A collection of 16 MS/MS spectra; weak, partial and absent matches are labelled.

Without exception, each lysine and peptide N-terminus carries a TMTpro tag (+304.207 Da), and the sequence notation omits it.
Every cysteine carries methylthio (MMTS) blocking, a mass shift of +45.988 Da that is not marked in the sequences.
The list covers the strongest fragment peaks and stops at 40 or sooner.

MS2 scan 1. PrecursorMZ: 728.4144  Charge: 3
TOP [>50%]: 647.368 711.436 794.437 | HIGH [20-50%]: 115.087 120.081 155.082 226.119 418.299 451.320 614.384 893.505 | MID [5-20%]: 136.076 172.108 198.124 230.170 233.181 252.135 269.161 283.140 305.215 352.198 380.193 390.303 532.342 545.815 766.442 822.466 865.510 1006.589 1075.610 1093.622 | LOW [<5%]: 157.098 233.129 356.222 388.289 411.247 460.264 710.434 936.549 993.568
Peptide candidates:
#1 INDFVLSPGPQPYK	high
Matched intensity: 87%; Bonds covered: 12 of 13; Source protein: Eukaryotic translation initiation factor 2A (EIF2A, Q9BY44); Protein positions: 170-183
Matched peaks:
Imm-F: 120.081
Imm-Y: 136.076
PG internal: 155.082
PQ-CO internal: 198.124
PQ internal: 226.119
PGP internal: 252.135
GPQ internal: 283.140
cleaved tag: 305.215
y3²⁺: 356.222
PGPQ internal: 380.193
a1: 390.303
b1: 418.299
y1: 451.320
y5-NH3²⁺: 460.264
b2: 532.342
y7²⁺: 545.815
y2: 614.384
b3: 647.368
y3: 711.436
a4: 766.442
b4: 794.437
y4-NH3: 822.466
a5: 865.510
b5: 893.505
y5: 936.549
y6: 993.568
b6: 1006.589
b7-H2O: 1075.610
b7: 1093.622

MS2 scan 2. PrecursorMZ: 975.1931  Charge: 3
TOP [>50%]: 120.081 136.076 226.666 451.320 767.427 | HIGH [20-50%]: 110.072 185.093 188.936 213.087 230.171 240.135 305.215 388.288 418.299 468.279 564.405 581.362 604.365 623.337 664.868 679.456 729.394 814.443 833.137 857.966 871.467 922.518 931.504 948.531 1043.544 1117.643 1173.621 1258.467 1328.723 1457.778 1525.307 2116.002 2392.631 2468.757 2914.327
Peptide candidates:
#1 YLPRPANPDEIGNFIDENLK	fairly high
Matched intensity: 42%; Bonds covered: 9 of 19; Source protein: Cadherin-1 (CDH1, P12830); Protein positions: 797-816
Matched peaks:
Imm-F: 120.081
Imm-Y: 136.076
cleaved tag: 305.215
y1: 451.320
b1: 468.279
y2: 564.405
b2: 581.362
b9²⁺: 664.868
b10²⁺: 729.394
b12²⁺: 814.443
b13²⁺: 871.467
y5: 922.518
b9: 1328.723
b10: 1457.778

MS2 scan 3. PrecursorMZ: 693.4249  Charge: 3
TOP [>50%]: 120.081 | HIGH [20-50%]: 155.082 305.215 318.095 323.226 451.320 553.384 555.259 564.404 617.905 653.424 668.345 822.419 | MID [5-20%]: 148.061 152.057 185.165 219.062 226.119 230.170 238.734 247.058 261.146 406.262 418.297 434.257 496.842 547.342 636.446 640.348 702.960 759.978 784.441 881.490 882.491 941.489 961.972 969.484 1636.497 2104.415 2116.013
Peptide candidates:
#1 IKAALEAVGGTVVLE	high
Matched intensity: 23%; Bonds covered: 9 of 14; Source protein: Large ribosomal subunit protein bL12m (MRPL12, P52815); Protein positions: 184-198
Matched peaks:
y1: 148.061
y2: 261.146
cleaved tag: 305.215
b1: 418.297
b4²⁺: 496.842
b5²⁺: 553.384
b6²⁺: 617.905
b7²⁺: 653.424
b8²⁺: 702.960
b10²⁺: 759.978

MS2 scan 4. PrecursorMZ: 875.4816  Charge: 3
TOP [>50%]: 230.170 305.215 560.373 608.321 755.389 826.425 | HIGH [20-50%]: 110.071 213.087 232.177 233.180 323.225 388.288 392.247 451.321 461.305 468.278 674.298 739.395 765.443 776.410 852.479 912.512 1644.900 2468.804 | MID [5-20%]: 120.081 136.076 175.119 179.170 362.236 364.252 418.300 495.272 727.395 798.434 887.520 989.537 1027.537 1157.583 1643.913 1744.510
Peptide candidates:
#1 STDFAPIKEDFGQEK	high
Matched intensity: 42%; Bonds covered: 8 of 14; Source protein: Microtubule-associated protein 1B (MAP1B, P46821); Protein positions: 1462-1476
Matched peaks:
Imm-F: 120.081
cleaved tag: 305.215
a1: 364.252
b1: 392.247
y1: 451.321
b3: 608.321
a4: 727.395
b4: 755.389
y4: 765.443
a5: 798.434
b5: 826.425
PIKED internal: 887.520
y5: 912.512
y6: 1027.537

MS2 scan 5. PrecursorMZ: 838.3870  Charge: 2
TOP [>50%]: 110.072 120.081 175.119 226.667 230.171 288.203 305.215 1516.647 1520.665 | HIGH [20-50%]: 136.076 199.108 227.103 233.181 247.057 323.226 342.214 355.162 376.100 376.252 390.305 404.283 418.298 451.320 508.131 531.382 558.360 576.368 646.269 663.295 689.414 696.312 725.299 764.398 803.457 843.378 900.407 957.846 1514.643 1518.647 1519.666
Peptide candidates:
#1 ACGNFGIPCELR	high
Matched intensity: 35%; Bonds covered: 7 of 11; Source protein: Bifunctional phosphoribosylaminoimidazole carboxylase/phosphoribosylaminoimidazole succinocarboxamide synthetase (PAICS, P22234); Protein positions: 287-298
Matched peaks:
Imm-F: 120.081
y1: 175.119
y2: 288.203
cleaved tag: 305.215
PCE internal: 376.100
b1: 376.252
y5-NH3: 646.269
y5: 663.295
b4: 696.312
b5: 843.378
b6: 900.407

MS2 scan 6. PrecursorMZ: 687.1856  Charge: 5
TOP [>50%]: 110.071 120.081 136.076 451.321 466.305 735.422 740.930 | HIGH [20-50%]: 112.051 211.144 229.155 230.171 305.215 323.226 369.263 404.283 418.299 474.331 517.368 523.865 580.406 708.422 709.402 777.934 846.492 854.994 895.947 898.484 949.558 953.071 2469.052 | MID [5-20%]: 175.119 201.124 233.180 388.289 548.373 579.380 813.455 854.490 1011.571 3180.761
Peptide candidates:
#1 KPLVLCGDLNVAHEEIDLRNPK	high
Matched intensity: 45%; Bonds covered: 12 of 21; Source protein: DNA repair nuclease/redox regulator APEX1 (APEX1, P27695); Protein positions: 203-224
Matched peaks:
Imm-H: 110.071
cleaved tag: 305.215
b1²⁺: 369.263
y1: 451.321
y5²⁺: 466.305
b3²⁺: 474.331
b4²⁺: 523.865
y2: 548.373
b5²⁺: 580.406
y9²⁺: 709.402
b8²⁺: 740.930
y10²⁺: 777.934
y11²⁺: 813.455
b10²⁺: 854.490
b10²⁺ isotope: 854.994

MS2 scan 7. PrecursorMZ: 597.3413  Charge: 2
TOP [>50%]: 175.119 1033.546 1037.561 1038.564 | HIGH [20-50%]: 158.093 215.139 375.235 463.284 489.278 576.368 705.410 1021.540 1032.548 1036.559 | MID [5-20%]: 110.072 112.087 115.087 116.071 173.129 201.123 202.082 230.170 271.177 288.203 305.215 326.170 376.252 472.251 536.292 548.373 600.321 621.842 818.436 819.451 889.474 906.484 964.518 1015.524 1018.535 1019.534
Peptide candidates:
#1 ASLENSLR	high
Matched intensity: 44%; Bonds covered: 7 of 7; Source protein: Keratin, type I cytoskeletal 18 (KRT18, P05783); Protein positions: 318-325
Matched peaks:
Imm-R-NH3: 112.087
y1-NH3: 158.093
SL-CO internal: 173.129
y1: 175.119
SL internal: 201.123
NS internal: 202.082
y2-NH3: 271.177
y2: 288.203
cleaved tag: 305.215
y3: 375.235
b1: 376.252
b2: 463.284
y4-NH3: 472.251
y4: 489.278
a3: 548.373
b3: 576.368
b4: 705.410
y7: 818.436
b5: 819.451
b6: 906.484

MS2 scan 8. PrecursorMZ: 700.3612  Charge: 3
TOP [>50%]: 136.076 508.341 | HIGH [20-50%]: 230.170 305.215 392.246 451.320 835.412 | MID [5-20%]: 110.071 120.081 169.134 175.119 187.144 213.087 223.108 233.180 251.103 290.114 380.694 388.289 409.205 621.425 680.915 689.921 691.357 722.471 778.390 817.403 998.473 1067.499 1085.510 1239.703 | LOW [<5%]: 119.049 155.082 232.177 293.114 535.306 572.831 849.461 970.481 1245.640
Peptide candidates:
#1 SPSDSGYSYETIGK	high
Matched intensity: 73%; Bonds covered: 10 of 13; Source protein: Microtubule-associated protein 1B (MAP1B, P46821); Protein positions: 1915-1928
Matched peaks:
Imm-Y: 136.076
YS-CO internal: 223.108
YS internal: 251.103
YE internal: 293.114
cleaved tag: 305.215
b1: 392.246
y1: 451.320
y2: 508.341
y3: 621.425
b4: 691.357
y4: 722.471
b5: 778.390
b6-H2O: 817.403
b6: 835.412
a7: 970.481
b7: 998.473
b8-H2O: 1067.499
b8: 1085.510

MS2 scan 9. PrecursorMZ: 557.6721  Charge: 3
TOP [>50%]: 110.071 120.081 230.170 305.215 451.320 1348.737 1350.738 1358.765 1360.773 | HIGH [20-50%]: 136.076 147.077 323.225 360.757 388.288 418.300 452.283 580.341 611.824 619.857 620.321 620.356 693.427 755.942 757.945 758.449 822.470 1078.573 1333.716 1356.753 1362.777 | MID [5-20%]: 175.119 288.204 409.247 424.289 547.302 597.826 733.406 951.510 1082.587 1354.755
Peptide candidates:
#1 FQLEELRK	high
Matched intensity: 30%; Bonds covered: 6 of 7; Source protein: Ataxin-2-like protein (ATXN2L, Q8WWM7); Protein positions: 540-547
Matched peaks:
Imm-F: 120.081
cleaved tag: 305.215
y3²⁺: 360.757
a1: 424.289
y1: 451.320
b1: 452.283
b2: 580.341
b3: 693.427
b4: 822.470
b5: 951.510

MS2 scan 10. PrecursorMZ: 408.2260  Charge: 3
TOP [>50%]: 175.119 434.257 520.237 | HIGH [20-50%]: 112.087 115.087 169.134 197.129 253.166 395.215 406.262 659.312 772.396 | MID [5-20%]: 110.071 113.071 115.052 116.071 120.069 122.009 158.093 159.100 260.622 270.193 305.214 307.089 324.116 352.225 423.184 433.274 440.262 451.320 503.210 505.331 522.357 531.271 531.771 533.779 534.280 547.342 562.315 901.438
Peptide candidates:
#1 EIRPVCR	high
Matched intensity: 69%; Bonds covered: 6 of 6; Source protein: Spliceosome RNA helicase DDX39B (DDX39B, Q13838); Protein positions: 234-240
Matched peaks:
Imm-R-NH3: 112.087
y1-NH3: 158.093
PV-CO internal: 169.134
y1: 175.119
PV internal: 197.129
y4²⁺: 260.622
IR internal: 270.193
cleaved tag: 305.214
y2-NH3: 307.089
y2: 324.116
b3²⁺: 352.225
y6²⁺: 395.215
a1: 406.262
y3: 423.184
b1: 434.257
y4-NH3: 503.210
y4: 520.237
b2: 547.342
y5-NH3: 659.312
y6-NH3: 772.396

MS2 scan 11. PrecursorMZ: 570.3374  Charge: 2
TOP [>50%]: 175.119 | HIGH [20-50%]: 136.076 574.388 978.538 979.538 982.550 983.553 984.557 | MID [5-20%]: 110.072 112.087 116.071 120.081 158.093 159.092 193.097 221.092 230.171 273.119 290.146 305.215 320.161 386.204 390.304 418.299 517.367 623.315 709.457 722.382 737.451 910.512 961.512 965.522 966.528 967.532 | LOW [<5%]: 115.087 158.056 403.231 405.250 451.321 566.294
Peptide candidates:
#1 LVGYLDR	high
Matched intensity: 55%; Bonds covered: 6 of 6; Source protein: Prosaposin (PSAP, P07602); Protein positions: 415-421
Matched peaks:
Imm-R-NH3: 112.087
Imm-Y: 136.076
y1-NH3: 158.093
y1: 175.119
GY-CO internal: 193.097
GY internal: 221.092
y2-NH3: 273.119
y2: 290.146
cleaved tag: 305.215
VGY internal: 320.161
y3-NH3: 386.204
a1: 390.304
y3: 403.231
b1: 418.299
b2: 517.367
y4: 566.294
b3: 574.388
y5: 623.315
a4: 709.457
y6: 722.382
b4: 737.451

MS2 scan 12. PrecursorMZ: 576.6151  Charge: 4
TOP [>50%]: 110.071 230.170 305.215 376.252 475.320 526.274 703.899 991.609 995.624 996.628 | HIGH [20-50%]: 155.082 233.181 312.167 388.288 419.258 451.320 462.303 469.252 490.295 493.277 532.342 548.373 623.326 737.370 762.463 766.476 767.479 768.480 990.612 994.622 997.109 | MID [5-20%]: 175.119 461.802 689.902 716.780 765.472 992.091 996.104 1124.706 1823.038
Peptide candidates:
#1 TEGKPAEVKK	low
Matched peaks:
cleaved tag: 305.215
y1: 451.320

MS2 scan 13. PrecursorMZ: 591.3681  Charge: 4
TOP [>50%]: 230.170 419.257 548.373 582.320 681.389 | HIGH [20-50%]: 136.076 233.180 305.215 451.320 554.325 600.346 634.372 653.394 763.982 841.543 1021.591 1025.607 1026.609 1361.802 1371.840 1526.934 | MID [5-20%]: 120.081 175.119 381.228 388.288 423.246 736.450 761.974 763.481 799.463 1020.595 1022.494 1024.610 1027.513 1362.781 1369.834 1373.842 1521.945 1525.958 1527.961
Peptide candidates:
#1 NYVPPKGDKK	fairly high
Matched intensity: 41%; Bonds covered: 4 of 9; Source protein: High mobility group protein B2 (HMGB2, P26583); Protein positions: 77-86
Matched peaks:
Imm-Y: 136.076
cleaved tag: 305.215
b1: 419.257
y1: 451.320
a2: 554.325
b2: 582.320
a3: 653.394
b3: 681.389
PPKGD internal: 799.463
y7²⁺: 841.543

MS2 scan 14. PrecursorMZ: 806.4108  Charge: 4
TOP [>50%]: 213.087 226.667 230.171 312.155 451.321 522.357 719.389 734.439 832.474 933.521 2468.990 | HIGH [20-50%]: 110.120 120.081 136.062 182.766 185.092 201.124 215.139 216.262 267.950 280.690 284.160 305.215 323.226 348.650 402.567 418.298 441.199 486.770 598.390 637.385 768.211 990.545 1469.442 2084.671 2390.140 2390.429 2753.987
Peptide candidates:
#1 LEGDLTGPSVGVEVPDVELECPDAK	fairly high
Matched intensity: 40%; Bonds covered: 9 of 24; Source protein: Neuroblast differentiation-associated protein AHNAK (AHNAK, Q09666)
Matched peaks:
PSV internal: 284.160
cleaved tag: 305.215
VPD internal: 312.155
b1: 418.298
EVPD internal: 441.199
y1: 451.321
y2: 522.357
y3: 637.385
b4: 719.389
y4: 734.439
b5: 832.474
b6: 933.521
b7: 990.545

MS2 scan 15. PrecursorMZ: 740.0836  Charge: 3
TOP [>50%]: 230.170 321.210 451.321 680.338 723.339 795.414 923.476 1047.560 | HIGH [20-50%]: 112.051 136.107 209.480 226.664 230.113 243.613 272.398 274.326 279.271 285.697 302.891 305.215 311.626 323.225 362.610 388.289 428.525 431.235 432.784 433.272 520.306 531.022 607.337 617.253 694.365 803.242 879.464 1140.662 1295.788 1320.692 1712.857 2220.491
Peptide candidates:
#1 SQSSTQPAEKDK	high
Matched intensity: 25%; Bonds covered: 6 of 11; Source protein: Serine/threonine-protein phosphatase 1 regulatory subunit 10 (PPP1R10, Q96QC0); Protein positions: 146-157
Matched peaks:
cleaved tag: 305.215
y1: 451.321
b2: 520.306
b3: 607.337
b4: 694.365
b5: 795.414
b6: 923.476
y6: 1295.788

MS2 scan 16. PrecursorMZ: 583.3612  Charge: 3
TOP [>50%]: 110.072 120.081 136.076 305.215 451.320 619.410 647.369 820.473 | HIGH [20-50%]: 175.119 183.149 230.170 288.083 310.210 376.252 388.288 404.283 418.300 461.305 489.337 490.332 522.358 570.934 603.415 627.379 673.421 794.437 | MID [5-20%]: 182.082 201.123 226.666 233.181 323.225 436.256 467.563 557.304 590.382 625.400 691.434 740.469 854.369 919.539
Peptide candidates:
#1 ALTTEVPIPAK	high
Matched intensity: 38%; Bonds covered: 9 of 10; Source protein: Isoform 4 of Host cell factor 1 (HCFC1, P51610-4); Protein positions: 1511-1521
Matched peaks:
cleaved tag: 305.215
y3²⁺: 310.210
b1: 376.252
y1: 451.320
b2: 489.337
y2: 522.358
b3: 590.382
y3: 619.410
b4-H2O: 673.421
b4: 691.434
b5: 820.473
b6: 919.539

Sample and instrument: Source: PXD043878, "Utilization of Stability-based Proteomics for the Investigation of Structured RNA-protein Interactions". Species sampled: Homo sapiens. The sample: strain: LNCaP; material: nuclear lysate. Protease used: trypsin. Instrument: Orbitrap Exploris 480; fragmentation: HCD.